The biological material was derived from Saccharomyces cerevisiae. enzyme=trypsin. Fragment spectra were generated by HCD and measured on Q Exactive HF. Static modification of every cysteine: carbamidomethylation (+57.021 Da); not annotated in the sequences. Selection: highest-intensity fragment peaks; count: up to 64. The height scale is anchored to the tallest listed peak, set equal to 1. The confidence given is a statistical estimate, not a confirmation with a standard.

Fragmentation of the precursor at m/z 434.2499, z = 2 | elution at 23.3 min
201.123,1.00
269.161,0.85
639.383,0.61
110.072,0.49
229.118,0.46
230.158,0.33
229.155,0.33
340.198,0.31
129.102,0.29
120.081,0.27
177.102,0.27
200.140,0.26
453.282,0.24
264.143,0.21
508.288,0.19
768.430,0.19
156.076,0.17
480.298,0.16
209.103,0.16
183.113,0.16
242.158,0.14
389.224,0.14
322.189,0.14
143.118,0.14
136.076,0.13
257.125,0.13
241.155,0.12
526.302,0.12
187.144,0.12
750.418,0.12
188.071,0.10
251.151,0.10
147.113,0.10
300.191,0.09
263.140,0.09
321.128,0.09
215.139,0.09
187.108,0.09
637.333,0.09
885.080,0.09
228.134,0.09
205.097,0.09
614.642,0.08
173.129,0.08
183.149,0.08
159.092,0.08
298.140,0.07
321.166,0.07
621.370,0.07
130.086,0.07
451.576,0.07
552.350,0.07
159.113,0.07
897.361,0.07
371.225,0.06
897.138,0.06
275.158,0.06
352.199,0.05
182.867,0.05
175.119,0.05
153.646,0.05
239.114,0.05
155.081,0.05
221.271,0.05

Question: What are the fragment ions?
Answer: 269.161 (y2 +HL), 340.198 (y3 +A), 453.282 (y4 +L), 552.350 (y5 +V), 639.383 (y6 +S), 768.430 (y7 +E), 229.118 (b2 +VE), 251.151 (y2-H2O), 322.189 (y3-H2O), 621.370 (y6-H2O), 750.418 (y7-H2O), 298.140 (b3-H2O), 201.123 (a2), 159.113 (internal-SV-CO), 187.108 (internal-SV), 209.103 (internal-AH), 300.191 (internal-SVL), 110.072 (imm(H))

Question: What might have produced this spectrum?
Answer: VESVLAHL [confident]

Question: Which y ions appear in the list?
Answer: y2, y3, y4, y5, y6 and y7.

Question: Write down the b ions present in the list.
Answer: b2.

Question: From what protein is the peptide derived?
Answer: Peroxiredoxin AHP1 (AHP1, P38013), residues 169 to 176.

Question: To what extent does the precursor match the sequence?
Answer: The expected m/z is 434.2504, making the error -1.1 ppm.